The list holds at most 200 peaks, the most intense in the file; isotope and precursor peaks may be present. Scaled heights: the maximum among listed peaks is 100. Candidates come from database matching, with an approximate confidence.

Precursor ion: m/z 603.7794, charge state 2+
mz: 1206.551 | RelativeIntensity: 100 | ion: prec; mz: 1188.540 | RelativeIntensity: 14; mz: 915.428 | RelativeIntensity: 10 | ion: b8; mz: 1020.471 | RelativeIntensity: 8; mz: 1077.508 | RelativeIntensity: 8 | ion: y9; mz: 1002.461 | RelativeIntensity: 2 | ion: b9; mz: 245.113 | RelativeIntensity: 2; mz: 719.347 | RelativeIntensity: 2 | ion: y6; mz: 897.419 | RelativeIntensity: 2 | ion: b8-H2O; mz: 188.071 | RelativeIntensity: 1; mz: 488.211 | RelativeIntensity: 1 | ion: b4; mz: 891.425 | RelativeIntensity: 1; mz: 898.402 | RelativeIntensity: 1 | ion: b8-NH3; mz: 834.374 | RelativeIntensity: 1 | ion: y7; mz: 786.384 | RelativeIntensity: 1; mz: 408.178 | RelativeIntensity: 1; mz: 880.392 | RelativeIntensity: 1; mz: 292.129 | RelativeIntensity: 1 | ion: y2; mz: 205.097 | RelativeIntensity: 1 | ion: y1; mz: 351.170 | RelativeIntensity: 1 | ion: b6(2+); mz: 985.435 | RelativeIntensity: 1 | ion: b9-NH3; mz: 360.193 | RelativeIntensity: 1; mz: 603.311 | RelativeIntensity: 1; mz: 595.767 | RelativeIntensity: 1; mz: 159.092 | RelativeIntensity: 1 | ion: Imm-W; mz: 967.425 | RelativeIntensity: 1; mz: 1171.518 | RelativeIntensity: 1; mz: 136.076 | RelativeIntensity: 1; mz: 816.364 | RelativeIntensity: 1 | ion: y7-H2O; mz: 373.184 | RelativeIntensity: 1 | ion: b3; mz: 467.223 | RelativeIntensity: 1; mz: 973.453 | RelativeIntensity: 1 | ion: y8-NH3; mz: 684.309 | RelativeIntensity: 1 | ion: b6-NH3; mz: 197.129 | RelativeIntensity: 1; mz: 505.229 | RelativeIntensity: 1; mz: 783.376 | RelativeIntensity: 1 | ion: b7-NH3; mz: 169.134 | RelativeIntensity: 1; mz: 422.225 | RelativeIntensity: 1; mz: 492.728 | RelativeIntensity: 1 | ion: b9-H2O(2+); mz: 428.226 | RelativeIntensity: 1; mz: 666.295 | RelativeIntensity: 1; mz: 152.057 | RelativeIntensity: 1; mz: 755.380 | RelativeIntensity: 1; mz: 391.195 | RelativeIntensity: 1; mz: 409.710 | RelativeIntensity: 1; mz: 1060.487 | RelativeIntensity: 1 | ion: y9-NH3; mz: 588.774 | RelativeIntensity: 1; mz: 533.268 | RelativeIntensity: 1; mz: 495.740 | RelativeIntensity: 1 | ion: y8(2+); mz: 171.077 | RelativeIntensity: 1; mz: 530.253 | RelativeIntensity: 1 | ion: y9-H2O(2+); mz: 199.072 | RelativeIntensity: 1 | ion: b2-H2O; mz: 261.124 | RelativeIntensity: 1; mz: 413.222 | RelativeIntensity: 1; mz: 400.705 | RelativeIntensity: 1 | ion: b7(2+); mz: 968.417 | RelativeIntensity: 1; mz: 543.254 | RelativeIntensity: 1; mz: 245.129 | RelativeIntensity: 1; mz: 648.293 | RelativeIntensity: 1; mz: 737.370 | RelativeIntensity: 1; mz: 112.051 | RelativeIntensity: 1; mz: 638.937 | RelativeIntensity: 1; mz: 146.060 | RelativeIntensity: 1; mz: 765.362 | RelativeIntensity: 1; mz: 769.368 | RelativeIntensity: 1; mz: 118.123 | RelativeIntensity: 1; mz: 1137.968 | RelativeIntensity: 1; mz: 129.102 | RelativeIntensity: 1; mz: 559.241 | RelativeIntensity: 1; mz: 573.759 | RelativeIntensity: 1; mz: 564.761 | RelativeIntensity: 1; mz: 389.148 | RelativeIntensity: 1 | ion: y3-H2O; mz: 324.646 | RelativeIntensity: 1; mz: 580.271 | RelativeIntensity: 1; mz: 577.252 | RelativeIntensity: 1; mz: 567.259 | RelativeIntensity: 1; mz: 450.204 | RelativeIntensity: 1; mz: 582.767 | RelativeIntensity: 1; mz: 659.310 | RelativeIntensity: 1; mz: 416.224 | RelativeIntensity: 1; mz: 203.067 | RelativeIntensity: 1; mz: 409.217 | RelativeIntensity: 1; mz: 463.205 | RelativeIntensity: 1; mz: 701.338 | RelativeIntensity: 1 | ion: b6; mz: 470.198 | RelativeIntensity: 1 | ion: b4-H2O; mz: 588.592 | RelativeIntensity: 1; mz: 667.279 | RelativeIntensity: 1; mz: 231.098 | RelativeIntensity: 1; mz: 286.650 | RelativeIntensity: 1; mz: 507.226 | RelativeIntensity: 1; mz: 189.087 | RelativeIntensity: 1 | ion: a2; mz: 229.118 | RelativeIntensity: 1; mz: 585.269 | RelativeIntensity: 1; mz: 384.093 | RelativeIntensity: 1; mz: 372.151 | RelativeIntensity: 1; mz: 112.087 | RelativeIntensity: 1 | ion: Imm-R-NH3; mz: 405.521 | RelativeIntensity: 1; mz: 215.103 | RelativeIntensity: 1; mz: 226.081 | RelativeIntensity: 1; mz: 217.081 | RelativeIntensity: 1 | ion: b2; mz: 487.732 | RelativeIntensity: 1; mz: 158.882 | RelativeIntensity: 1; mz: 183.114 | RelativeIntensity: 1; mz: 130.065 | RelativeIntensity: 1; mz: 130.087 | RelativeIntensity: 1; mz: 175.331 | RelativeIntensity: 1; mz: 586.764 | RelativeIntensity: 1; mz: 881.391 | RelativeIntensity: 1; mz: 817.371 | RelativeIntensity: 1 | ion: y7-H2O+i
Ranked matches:
#1 ESRDGRVDSW, 90%
Modifications: none
Elemental formula: C49H75N17O19
Matched intensity: 77%
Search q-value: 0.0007
Source protein: DnaJ homolog subfamily C member 8 (DNAJC8, O75937)
Taxon: Homo sapiens
Order not fixed by the main ion series: G5-R6

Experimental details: Sample source (organism): Homo sapiens. Conditions of this sample: material: primary tumor tissue (large intestine); clinical group: colorectal adenocarcinoma; extract: HLA class I peptides (W6/32 immunoprecipitation). Sample preparation did not include digestion with a protease. Measurements were performed with Orbitrap Ascend as the instrument.